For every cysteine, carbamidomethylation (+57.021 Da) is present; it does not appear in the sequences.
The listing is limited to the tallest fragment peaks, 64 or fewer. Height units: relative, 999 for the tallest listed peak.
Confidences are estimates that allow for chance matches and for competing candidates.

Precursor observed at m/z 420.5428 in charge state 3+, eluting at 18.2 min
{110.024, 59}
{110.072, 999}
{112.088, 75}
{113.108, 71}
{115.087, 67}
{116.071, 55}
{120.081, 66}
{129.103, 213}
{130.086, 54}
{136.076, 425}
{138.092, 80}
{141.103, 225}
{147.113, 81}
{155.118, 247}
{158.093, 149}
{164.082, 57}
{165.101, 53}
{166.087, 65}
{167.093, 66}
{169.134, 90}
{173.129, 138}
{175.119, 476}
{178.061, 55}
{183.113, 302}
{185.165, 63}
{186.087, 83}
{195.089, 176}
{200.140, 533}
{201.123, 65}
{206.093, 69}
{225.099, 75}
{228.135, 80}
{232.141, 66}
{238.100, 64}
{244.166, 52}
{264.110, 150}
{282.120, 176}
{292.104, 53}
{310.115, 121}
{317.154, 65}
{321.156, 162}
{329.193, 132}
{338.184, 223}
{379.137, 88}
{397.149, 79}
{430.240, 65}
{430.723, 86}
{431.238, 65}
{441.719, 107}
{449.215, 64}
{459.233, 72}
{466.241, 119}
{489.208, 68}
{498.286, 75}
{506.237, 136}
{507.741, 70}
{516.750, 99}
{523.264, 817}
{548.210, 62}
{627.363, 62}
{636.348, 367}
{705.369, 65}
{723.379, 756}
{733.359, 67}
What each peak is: y1 +R 175.119; y2 +Y 338.184; y3 +Q 466.241; y4 +G 523.264; y5 +I 636.348; y6 +S 723.379; y7^2 +H 430.723; y8^2 +G 459.233; y9^2 +N[Deamidated] 516.750; b2 +NL 228.135; y1-NH3 158.093; y2-NH3 321.156; y3-NH3 449.215; y4-NH3 506.237; y6-H2O 705.369; y9-H2O^2 507.741; a2 200.140; GH-CO internal 167.093; SI-CO internal 173.129; SI-H2O internal 183.113; GQ internal 186.087; GH internal 195.089; SI internal 201.123; HS internal 225.099; GHS-H2O internal 264.110; GHS internal 282.120; N[Deamidated]GH internal 310.115; N[Deamidated]GHS internal 397.149; imm(H) 110.072; imm(R-NH3) 112.088; imm(Y) 136.076
Best hit: NLN[Deamidated]GHSIGQYR
Confidence: near certain, 99%
PTMs: deamidation on N3
Chemical formula: C53H82N18O18
Theoretical neutral mass: 1258.6054 Da
Matched intensity: 72%
Bonds covered: 9 of 10
Protein: Methionine aminopeptidase 2 (METAP2, P50579)
Species: Homo sapiens
Measured neutral mass: 1258.607 Da
Residues the ladder does not order: N1-L2

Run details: Organism of origin: Homo sapiens. The sample: strain: SW480; material: cells; health: colon carcinoma; treatment: KP1339; extract: cytoplasmic fraction; method: Q Exactive shotgun proteomics. Proteolytic enzyme: trypsin. Ions fragmented via HCD.